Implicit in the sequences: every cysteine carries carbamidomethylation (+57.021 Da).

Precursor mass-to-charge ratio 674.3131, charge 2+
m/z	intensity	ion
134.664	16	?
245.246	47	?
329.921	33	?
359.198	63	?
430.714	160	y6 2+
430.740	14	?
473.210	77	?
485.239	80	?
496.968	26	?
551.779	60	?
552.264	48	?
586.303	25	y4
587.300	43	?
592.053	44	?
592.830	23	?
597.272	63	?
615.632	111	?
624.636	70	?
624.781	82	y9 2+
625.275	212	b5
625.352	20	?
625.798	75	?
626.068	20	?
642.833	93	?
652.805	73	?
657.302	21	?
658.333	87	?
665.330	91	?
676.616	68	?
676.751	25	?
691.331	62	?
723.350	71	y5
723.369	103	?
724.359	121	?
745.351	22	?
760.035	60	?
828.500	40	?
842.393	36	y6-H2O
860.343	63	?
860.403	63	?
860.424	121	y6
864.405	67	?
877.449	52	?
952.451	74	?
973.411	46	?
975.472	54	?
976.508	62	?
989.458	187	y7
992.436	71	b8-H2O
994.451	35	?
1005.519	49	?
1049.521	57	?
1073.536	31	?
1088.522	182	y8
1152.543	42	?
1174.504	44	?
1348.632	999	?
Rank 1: VCVEHHTFYR
Estimated confidence: 99%
Other candidates: n/a
PTMs: only the fixed ones
Formula: C60H86N18O16S
Explained intensity: 24%
Bond coverage: 6 of 9
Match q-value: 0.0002
Source protein: Band 4.1-like protein 2 (Epb41l2, O70318)
Location: 480-489
Taxon: Mus musculus
Neutral mass: 1346.612 Da

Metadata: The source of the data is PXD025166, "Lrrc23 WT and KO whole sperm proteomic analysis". Species of origin: Mus musculus. Conditions of this sample: material: sperm; genotype: wild type; extract: urea lysate, trypsin digest. The peptides result from digestion with trypsin. The instrument used was timsTOF Pro.